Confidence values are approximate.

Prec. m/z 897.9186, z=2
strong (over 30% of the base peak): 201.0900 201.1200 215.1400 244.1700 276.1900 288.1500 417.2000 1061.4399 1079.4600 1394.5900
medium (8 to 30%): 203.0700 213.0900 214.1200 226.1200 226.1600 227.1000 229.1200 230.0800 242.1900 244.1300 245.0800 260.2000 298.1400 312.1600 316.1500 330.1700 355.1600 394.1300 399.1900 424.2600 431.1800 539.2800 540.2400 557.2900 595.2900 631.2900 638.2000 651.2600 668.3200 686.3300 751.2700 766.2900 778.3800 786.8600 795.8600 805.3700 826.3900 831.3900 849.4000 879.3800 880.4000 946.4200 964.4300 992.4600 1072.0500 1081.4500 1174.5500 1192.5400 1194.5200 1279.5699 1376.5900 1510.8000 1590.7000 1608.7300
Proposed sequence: EALKDEYDDLSDLTPA - very high
Molecular formula: C77H119N17O32
Calculated mass: 1793.8207 Da
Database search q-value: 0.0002
Organism: Rattus norvegicus
Neutral mass: 1793.823 Da
Termini: one end was not made by the enzyme
Annotated peaks:
201.09 b2+
215.14 LT internal
229.12 DL internal
244.13 KD internal
288.15 y3+
298.14 DLS-H2O internal
316.15 DLS internal
417.20 SDLT internal
424.26 b4-H2O+
431.18 DDLS internal
539.28 b5-H2O+
540.24 b9++
557.29 b5+
631.29 b11-H2O++
668.32 b6-H2O+
686.33 b6+
795.86 b14-H2O++
831.39 b7-H2O+
849.40 b7+
946.42 y9+
964.43 b8+
1061.44 b9-H2O+
1079.46 b9+
1192.54 b10+
1279.57 b11+
1376.59 b12-H2O+
1394.59 b12+
1590.70 b14-H2O+
1608.73 b14+

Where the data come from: Source organism: Rattus norvegicus. Proteolytic enzyme: trypsin. The peptides were measured on Q Exactive HF-X.